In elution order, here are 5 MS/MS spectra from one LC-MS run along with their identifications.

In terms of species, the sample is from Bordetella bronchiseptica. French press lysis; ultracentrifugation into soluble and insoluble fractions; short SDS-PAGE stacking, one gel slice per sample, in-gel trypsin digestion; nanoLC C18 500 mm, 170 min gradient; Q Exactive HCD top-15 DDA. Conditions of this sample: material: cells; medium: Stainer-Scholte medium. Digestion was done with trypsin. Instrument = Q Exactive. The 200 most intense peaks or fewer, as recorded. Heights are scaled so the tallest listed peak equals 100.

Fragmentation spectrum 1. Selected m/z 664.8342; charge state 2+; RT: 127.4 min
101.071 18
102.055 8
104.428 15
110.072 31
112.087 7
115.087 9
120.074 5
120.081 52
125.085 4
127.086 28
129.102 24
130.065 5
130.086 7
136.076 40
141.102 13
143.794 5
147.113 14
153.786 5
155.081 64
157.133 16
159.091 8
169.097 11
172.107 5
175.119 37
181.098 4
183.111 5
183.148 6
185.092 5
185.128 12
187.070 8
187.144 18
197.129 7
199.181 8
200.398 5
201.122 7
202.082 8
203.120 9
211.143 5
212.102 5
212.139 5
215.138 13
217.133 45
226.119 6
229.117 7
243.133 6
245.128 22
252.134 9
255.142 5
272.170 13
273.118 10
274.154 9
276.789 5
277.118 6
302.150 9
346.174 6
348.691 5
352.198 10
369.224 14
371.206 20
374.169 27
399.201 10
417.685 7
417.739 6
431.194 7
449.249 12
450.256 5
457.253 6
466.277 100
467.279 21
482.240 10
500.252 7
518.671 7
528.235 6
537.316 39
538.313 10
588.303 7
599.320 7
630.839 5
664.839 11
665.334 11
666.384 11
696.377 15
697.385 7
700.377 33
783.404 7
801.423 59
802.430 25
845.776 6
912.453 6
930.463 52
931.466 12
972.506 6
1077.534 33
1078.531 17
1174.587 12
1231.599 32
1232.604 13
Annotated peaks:
y1 +R	175.119
y2 +P	272.170
y3 +P	369.224
y4 +P	466.277
y5 +A	537.316
y6 +Y	700.377
y7 +T	801.423
y8 +E	930.463
y9 +F	1077.534
y10 +P	1174.587
y11 +G	1231.599
b2 +PG	155.081
b3 +P	252.134
b4 +F	399.201
y2-NH3	255.142
y3-NH3	352.198
y4-NH3	449.249
y7-H2O	783.404
y8-H2O	912.453
a2	127.086
a4	371.206
int. AP-CO	141.102
int. AP	169.097
int. PF-CO	217.133
int. PF	245.128
int. FE	277.118
int. GPF	302.150
int. PFE	374.169
int. GPFE	431.194
Imm-E	102.055
Imm-R-NH3	112.087
Imm-F	120.081
Imm-Y	136.076
y4-NH3 iso1	450.256
y4 iso1	467.279
y7 iso1	802.430
y8 iso1	931.466
y9 iso1	1078.531
y11 iso1	1232.604
Best candidate: PGPFETYAPPPR (high)
Precursor mass error: -1.7 ppm
Intensity explained: 65%
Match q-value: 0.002

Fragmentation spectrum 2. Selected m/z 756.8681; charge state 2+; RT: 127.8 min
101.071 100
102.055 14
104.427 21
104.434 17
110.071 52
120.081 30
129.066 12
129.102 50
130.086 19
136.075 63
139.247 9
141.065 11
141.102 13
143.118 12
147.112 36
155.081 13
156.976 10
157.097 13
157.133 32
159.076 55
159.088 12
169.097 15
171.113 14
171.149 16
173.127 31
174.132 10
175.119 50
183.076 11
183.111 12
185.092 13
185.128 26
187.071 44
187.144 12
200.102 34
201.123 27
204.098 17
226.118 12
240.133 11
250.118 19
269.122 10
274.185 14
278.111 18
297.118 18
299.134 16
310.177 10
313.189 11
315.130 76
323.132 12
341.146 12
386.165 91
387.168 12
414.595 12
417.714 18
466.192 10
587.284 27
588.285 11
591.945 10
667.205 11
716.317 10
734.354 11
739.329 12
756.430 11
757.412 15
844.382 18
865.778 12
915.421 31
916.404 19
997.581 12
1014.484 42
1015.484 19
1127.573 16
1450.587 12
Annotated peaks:
y1 +K	147.112
y2 +Y	310.177
y5 +GGY	587.284
y6 +E	716.317
y7 +Q	844.382
y8 +A	915.421
y9 +V	1014.484
y10 +I	1127.573
b2 +DA	187.071
b3 +Q	315.130
b4 +A	386.165
y1-H2O	129.102
y1-NH3	130.086
b3-H2O	297.118
a2	159.076
int. GGY	278.111
int. QAI	313.189
Imm-Q	101.071
Imm-E	102.055
Imm-Y	136.075
b4 iso1	387.168
y5 iso1	588.285
y9 iso1	1015.484
Best candidate: DAQAIVAQEGGYYK (high)
Precursor mass error: -2.6 ppm
Intensity explained: 49%
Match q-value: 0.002

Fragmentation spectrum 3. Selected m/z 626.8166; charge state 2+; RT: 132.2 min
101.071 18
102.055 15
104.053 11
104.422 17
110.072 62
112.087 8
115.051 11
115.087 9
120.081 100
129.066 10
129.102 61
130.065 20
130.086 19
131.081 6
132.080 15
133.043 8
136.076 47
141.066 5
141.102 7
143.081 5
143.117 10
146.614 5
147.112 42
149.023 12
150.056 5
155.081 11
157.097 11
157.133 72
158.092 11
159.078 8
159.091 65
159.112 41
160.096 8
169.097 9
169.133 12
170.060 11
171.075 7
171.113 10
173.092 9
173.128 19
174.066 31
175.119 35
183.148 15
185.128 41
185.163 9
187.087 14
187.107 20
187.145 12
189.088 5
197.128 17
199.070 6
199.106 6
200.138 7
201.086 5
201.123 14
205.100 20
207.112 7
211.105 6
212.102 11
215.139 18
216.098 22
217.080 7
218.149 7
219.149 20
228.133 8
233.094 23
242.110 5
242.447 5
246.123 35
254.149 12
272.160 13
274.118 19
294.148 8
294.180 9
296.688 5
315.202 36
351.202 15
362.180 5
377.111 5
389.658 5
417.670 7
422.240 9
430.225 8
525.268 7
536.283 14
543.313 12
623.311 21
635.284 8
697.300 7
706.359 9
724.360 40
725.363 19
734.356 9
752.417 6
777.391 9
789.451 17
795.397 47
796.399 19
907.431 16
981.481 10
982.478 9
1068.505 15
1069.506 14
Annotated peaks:
y1 +K	147.112
y2 +F	294.180
y3 +G	351.202
y4 +A	422.240
y6 +GG	536.283
y7 +S	623.311
y8 +T	724.360
y9 +A	795.397
y10 +W	981.481
y11 +S	1068.505
b2 +AL	185.128
b3 +S	272.160
y1-H2O	129.102
y1-NH3	130.086
y9-H2O	777.391
b3-H2O	254.149
a2	157.133
Imm-F	120.081
Imm-W	159.091
Imm-W iso1	160.096
y8 iso1	725.363
y9 iso1	796.399
y10 iso1	982.478
y11 iso1	1069.506
Best candidate: ALSWATSGGAGFK (high)
Precursor mass error: -4.9 ppm
Intensity explained: 39%
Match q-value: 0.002

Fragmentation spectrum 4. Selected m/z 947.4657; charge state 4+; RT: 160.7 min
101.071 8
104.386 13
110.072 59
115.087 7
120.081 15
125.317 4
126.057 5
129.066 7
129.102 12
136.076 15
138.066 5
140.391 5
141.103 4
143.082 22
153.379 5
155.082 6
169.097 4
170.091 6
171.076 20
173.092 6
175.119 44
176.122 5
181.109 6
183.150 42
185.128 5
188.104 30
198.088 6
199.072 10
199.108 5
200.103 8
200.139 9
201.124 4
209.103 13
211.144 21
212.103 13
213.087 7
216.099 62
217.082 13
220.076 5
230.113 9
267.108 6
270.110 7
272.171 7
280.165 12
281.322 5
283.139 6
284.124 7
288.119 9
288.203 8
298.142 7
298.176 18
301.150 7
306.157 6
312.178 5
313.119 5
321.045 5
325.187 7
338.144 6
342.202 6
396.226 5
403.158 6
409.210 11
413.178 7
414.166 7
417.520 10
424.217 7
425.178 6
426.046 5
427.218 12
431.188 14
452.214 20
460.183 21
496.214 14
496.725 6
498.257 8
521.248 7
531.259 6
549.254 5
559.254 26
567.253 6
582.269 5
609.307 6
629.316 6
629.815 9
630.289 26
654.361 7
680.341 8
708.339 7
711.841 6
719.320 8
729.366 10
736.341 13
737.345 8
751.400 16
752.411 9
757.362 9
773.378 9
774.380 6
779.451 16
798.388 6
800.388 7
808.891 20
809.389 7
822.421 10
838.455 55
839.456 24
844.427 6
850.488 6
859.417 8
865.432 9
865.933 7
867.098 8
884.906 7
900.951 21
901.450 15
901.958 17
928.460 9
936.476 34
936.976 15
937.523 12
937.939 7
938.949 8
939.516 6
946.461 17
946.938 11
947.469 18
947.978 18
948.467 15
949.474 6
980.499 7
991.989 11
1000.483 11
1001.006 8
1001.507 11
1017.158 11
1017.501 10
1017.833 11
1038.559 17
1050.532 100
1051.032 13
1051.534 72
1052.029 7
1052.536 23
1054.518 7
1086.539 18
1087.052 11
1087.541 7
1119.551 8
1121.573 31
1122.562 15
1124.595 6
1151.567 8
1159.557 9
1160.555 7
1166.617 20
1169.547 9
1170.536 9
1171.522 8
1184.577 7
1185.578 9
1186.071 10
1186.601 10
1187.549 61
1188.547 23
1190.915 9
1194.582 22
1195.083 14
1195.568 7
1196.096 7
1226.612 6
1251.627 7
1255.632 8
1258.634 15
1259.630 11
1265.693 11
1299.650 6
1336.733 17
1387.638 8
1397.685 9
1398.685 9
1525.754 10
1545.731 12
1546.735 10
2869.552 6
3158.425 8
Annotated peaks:
y1 +R	175.119
y2 +I	288.203
y6	654.361
y8 +SP	838.455
y10 +PD	1050.532
y11 +A	1121.573
y12 +H	1258.634
y12^2+	629.815
y15 +SAE	1545.731
y15^2+	773.378
y16^2+ +A	808.891
y17^2+ +L	865.432
y18^2+ +A	900.951
y19^2+ +A	936.476
y20^2+ +Q	1000.483
y22^2+ +AT	1086.539
y24^2+ +SE	1194.582
y26^2+ +PL	1299.650
y31^3+	1017.158
b2 +NT	216.099
b4 +NT	431.188
b7 +PAH	736.341
b12	1187.549
b14 +PL	1397.685
y16-NH3^2+	800.388
y20-NH3^2+	991.989
y24-H2O^2+	1185.578
b2-H2O	198.088
b2-NH3	199.072
b3-NH3	313.119
b4-H2O	413.178
b4-NH3	414.166
b7-NH3	719.320
b10-H2O^2+	521.248
b12-H2O	1169.547
b12-NH3	1170.536
b16-H2O^2+	798.388
b18-NH3^2+	884.906
a2	188.104
a7	708.339
a12	1159.557
int. AA-CO	115.087
int. GA	129.066
int. PA-CO	141.103
int. AA	143.082
int. PG	155.082
int. PA	169.097
int. AT	173.092
int. AH-CO	181.109
int. PL-CO	183.150
int. AL	185.128
int. TP	199.108
int. QA	200.103
int. LS	201.124
int. AH	209.103
int. PL	211.144
int. TQ-H2O	212.103
int. PD	213.087
int. SE	217.082
int. TQ	230.113
int. EH	267.108
int. SEA-H2O	270.110
int. PLS-H2O	280.165
int. ATQ-H2O	283.139
int. PEG	284.124
int. SEA	288.119
int. PLS	298.176
int. ATQ	301.150
int. PAH	306.157
int. AEH	338.144
int. SAEH	425.178
int. PLSE	427.218
int. PPEGA	452.214
int. PLSEA	498.257
Imm-Q	101.071
Imm-H	110.072
y1 iso1	176.122
b7 iso1	737.345
y16^2+ iso1	809.389
y8 iso1	839.456
y17^2+ iso1	865.933
y18^2+ iso1	901.450
y18^2+ iso2	901.958
y19^2+ iso1	936.976
y31^3+ iso1	1017.501
y31^3+ iso2	1017.833
y10 iso1	1051.534
y10 iso2	1052.536
a12 iso1	1160.555
y24-H2O^2+ iso1	1186.071
b12 iso1	1188.547
y24^2+ iso1	1195.083
y12 iso1	1259.630
b14 iso1	1398.685
y15 iso1	1546.735
Best candidate: NTNTPAHPPEGAPLSEATQAALASAEHAPDSPGATHIR via the M+2 peak (high)
Intensity explained: 63%
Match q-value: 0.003

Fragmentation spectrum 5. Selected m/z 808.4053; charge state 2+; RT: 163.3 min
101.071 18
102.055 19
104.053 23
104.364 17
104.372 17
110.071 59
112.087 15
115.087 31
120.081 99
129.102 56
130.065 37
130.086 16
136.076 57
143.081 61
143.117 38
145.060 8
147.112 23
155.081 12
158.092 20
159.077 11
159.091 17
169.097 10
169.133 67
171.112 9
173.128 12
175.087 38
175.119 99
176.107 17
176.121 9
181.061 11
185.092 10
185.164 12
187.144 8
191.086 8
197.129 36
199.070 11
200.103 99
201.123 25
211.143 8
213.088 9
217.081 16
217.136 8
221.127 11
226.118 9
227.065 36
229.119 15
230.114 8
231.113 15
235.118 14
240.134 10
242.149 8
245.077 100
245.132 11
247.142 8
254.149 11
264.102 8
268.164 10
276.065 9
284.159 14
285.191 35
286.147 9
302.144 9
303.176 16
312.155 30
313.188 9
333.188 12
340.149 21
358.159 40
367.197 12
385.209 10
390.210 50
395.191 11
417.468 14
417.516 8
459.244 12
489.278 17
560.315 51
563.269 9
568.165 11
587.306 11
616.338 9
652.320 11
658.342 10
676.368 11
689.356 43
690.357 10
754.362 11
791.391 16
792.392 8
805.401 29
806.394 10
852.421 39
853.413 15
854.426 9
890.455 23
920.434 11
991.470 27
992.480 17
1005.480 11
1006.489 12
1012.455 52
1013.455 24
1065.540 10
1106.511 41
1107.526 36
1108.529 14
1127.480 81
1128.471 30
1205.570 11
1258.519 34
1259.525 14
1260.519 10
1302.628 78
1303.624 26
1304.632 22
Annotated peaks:
y1 +R	175.119
y3 +FH	459.244
y4 +Q	587.306
y5 +A	658.342
y6 +F	805.401
y7 +D	920.434
y8 +A	991.470
y9 +D	1106.511
y10 +V	1205.570
y11 +P	1302.628
b2 +AA	143.081
b3 +G	200.103
b4 +L	313.188
y1-NH3	158.092
a2	115.087
a4	285.191
int. AGL	242.149
int. GLP	268.164
int. PVD	312.155
Imm-Q	101.071
Imm-H	110.071
Imm-R-NH3	112.087
Imm-F	120.081
y1 iso1	176.121
y8 iso1	992.480
y11 iso1	1303.624
y11 iso2	1304.632
Best candidate: AAGLPVDADFAQFHR via the M+1 peak (high)
Intensity explained: 33%
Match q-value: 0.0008